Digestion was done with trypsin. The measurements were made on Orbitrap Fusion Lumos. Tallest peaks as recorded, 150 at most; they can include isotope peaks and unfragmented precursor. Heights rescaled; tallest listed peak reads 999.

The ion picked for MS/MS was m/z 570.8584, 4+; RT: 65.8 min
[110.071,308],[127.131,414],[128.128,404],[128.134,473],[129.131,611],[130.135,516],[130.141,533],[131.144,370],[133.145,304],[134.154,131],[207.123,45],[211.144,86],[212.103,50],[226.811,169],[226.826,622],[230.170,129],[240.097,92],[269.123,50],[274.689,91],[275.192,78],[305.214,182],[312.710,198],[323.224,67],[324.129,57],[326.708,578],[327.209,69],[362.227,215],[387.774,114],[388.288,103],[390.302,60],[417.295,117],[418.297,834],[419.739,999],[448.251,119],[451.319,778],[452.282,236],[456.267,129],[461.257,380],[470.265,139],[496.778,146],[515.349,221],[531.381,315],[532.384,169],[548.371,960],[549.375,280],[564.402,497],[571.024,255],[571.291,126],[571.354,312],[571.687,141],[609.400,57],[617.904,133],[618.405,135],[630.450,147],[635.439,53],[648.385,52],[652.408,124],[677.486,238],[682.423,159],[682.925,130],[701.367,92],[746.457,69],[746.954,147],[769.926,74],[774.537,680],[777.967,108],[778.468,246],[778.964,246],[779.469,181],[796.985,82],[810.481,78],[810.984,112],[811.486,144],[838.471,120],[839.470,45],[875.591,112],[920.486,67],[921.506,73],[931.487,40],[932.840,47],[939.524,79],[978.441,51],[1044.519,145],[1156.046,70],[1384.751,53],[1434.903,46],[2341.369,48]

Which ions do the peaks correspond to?
y1: 451.319
y2: 548.371
y2^2+: 274.689
b1: 418.297
b2: 531.381
b3: 630.450
b6^2+: 617.904
b7^2+: 682.423
b8^2+: 746.457
b9^2+: 810.481
a1: 390.302
intact tag: 305.214
reporter ion: 127.131
reporter ion: 128.128
reporter ion: 128.134
reporter ion: 129.131
reporter ion: 130.135
reporter ion: 130.141
reporter ion: 131.144
reporter ion: 133.145
reporter ion: 134.154
b2 M+1: 532.384
y2 M+1: 549.375
b6^2+ M+1: 618.405
b7^2+ M+1: 682.925
b9^2+ M+1: 810.984
b9^2+ M+2: 811.486

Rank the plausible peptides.
- (+304.21)-LLVN(+0.98)GK(+304.21)EQQIPK(+304.21) 98%

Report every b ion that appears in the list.
b1, b2, b3, b6, b7, b8 and b9.

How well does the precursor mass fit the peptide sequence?
Calculated m/z 570.8581 implies an error of +0.5 ppm.

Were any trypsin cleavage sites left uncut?
1 altogether: after K6.

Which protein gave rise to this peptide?
DUF3108 domain-containing protein (Bd0042, Q6MRN3), residues 107 to 118.